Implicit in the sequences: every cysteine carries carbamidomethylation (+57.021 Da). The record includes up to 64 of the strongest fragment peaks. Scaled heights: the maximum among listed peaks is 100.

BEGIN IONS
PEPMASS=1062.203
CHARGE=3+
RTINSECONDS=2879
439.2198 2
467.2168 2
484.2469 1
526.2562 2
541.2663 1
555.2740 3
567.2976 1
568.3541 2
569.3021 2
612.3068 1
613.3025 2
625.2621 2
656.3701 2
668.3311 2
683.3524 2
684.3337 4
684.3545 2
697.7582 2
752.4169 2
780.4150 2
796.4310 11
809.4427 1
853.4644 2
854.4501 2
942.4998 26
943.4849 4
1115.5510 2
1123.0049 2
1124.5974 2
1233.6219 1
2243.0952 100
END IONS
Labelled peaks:
942.4998 b11
1124.5974 y9-H2O
2243.0952 b22
ID: VAATEAAASGIHWTFAPM[+15.9949]VDISRDPRWGR (confidence 0.60)
Measured neutral mass: 3183.587 Da

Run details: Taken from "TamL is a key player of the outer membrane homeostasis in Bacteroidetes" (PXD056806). Organism: Flavobacterium johnsoniae. Sample conditions: medium: CYE medium. The digest was prepared with trypsin. The experiment used timsTOF Pro as its mass spectrometer.